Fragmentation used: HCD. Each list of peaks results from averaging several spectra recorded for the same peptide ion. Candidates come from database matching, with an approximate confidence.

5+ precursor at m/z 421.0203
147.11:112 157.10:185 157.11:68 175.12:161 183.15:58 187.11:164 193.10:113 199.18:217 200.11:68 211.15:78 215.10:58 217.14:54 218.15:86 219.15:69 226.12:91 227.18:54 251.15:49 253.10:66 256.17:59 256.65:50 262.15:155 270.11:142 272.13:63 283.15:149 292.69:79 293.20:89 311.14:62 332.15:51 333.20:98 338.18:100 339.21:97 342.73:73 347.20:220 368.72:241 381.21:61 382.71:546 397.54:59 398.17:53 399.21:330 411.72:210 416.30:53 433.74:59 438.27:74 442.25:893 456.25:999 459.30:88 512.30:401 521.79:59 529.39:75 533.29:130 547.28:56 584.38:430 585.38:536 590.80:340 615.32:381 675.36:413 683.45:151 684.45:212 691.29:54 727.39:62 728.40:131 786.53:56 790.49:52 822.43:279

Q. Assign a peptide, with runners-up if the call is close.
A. RPPGREAFPGDVFYLHSR
Conf.: 99%
Other candidates: nothing close

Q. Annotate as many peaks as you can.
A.
* 175.12 = y1
* 262.15 = y2
* 399.21 = y3
* 200.11 = y3++
* 512.30 = y4
* 256.65 = y4++
* 675.36 = y5
* 338.18 = y5++
* 822.43 = y6
* 411.72 = y6++
* 547.28 = y9++
* 397.54 = y10+++
* 347.20 = b6++
* 382.71 = b7++
* 456.25 = b8++
* 533.29 = b10++
* 590.80 = b11++
* 157.11 = y1-H2O
* 187.11 = internal-DV-CO
* 215.10 = internal-DV
* 251.15 = internal-LH
* 270.11 = internal-PGD
* 272.13 = internal-GDV
* 283.15 = internal-FY-CO
* 311.14 = internal-FY

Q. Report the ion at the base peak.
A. That's b8++ at m/z 456.25, in other words the first 8 residues (RPPGREAF), charge 2+.

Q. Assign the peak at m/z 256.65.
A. m/z 256.65 is due to y4++, that is, the last 4 residues (LHSR), charge 2+.